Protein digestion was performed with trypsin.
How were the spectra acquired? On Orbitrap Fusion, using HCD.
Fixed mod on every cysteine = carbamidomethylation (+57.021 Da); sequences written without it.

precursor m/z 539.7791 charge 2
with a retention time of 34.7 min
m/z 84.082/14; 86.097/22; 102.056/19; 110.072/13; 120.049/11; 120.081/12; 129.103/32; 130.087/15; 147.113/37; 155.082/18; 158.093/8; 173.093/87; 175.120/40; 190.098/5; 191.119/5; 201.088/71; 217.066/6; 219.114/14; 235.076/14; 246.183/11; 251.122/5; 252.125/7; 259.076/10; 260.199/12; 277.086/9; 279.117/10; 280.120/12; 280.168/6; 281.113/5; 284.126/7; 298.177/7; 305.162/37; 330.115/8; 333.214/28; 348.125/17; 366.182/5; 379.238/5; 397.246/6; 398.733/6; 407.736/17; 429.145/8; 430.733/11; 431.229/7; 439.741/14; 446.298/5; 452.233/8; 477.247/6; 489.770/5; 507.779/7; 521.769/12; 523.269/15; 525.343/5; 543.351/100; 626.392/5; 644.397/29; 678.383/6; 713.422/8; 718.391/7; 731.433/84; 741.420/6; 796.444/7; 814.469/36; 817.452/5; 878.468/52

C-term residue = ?
That is lysine (K).

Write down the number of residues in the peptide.
It has 10 residues.

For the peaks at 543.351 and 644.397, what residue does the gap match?
The difference is 101.046, which corresponds to threonine (T), residue mass 101.048.

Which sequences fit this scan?
AEM(ox)STPLSVK (confidence 0.99)

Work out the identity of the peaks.
147.11: y1; 246.18: y2; 333.21: y3; 446.30: y4; 543.35: y5; 644.40: y6; 731.43: y7; 878.47: y8; 439.74: y8²⁺; 201.09: b2; 348.13: b3; 129.10: y1-H2O; 130.09: y1-NH3; 525.34: y5-H2O; 626.39: y6-H2O; 713.42: y7-H2O; 814.47: y8-CH4SO; 407.74: y8-CH4SO²⁺; 430.73: y8-H2O²⁺; 431.23: y8-NH3²⁺; 284.13: b3-CH4SO; 330.12: b3-H2O; 173.09: a2; 507.78: prec-CH4SO²⁺; 217.07: M(ox)S-H2O internal; 235.08: M(ox)S internal; 259.08: EM(ox)-H2O internal; 277.09: EM(ox) internal; 280.17: PLS-H2O internal; 298.18: PLS internal; 397.25: PLSV internal; 84.08: imm. K-NH3; 86.10: imm. L/I; 102.06: imm. E

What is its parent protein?
Receptor-interacting serine/threonine-protein kinase 1 (RIPK1, Q13546), residues 106 to 115.